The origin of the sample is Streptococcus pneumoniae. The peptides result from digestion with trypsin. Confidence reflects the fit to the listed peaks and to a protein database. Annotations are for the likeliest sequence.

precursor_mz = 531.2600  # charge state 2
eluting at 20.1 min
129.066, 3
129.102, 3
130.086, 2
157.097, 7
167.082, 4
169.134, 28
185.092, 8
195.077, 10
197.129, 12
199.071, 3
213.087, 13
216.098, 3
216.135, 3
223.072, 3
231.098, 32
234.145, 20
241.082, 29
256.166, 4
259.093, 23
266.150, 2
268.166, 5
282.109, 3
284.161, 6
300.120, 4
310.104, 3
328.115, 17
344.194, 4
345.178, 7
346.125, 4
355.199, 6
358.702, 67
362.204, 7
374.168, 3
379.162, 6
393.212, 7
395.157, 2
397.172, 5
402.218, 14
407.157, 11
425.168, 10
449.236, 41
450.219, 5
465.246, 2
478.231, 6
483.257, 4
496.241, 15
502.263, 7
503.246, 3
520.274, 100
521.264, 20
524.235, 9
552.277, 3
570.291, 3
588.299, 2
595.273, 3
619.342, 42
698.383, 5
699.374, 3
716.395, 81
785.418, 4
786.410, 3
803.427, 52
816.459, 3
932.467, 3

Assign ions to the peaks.
y2 234.15 | y3 362.20 | y4 449.24 | y5 520.27 | y6 619.34 | y7 716.40 | y7^2 358.70 | y8 803.43 | y8^2 402.22 | y9 932.47 | b2 259.09 | b3 346.13 | y1-H2O 129.10 | y1-NH3 130.09 | y2-H2O 216.14 | y3-H2O 344.19 | y3-NH3 345.18 | y5-H2O 502.26 | y5-NH3 503.25 | y7-H2O 698.38 | y7-NH3 699.37 | y8-H2O 785.42 | y8-H2O^2 393.21 | b2-H2O 241.08 | b3-H2O 328.12 | b4-H2O 425.17 | b5-H2O 524.24 | b6-H2O 595.27 | a2 231.10 | internal SP-CO 157.10 | internal SP-H2O 167.08 | internal PV-CO 169.13 | internal SP 185.09 | internal PV 197.13 | internal SQ 216.10 | internal SPV-H2O 266.15 | internal PVA 268.17 | internal SPV 284.16 | internal SPVA 355.20 | internal ASQS 374.17 | internal PVASQ 483.26 | internal PVASQS 570.29

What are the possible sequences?
EESPVASQSK
Confidence: high

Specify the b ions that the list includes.
b2 and b3.